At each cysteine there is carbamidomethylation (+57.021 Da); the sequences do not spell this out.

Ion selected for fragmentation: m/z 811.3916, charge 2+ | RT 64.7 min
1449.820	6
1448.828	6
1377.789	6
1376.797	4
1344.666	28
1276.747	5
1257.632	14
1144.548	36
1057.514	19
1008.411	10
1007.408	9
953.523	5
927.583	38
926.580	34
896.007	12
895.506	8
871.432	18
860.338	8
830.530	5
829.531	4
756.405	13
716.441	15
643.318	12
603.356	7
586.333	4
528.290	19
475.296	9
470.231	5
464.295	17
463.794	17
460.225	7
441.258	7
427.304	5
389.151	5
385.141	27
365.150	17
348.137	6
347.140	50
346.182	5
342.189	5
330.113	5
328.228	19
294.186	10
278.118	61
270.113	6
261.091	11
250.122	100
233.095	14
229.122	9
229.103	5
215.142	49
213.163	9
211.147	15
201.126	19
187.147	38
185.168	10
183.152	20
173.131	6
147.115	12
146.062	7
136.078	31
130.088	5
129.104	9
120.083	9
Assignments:
  250.122 a2
  278.118 b2
  347.140 b3-H2O
  1144.548 y9
  136.078 immonium Y
  1344.666 y11
  201.126 internal-SL
  528.290 y4
  1057.514 y8
  871.432 y7
  365.150 b3
  1257.632 y10
  756.405 y6
  643.318 y5
  147.115 y1
  261.091 b2-NH3
  294.186 y2
  129.104 y1-H2O
  229.122 internal-DI
  120.083 immonium F
  441.258 y3
  460.225 b4-H2O
  173.131 internal-SL-CO
  389.151 internal-SWD
  130.088 y1-NH3
Assignment: NYSLSWDIDSFFK [99%]
Mods: none
Chemical formula: C77H104N16O23
Monoisotopic mass: 1620.7460 Da
Matched intensity: 52%
Cleavages seen: 11 of 12
Precursor neutral mass: 1620.769 Da

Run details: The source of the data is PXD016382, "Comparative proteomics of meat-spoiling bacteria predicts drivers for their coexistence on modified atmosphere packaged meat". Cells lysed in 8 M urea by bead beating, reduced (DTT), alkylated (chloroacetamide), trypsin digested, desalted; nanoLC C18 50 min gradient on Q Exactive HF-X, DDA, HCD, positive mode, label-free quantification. Experimental condition: material: bacterial cells; medium: meat simulation medium; time: exponential growth phase. Protease for the digest: trypsin. Instrument: Q Exactive HF-X, HCD.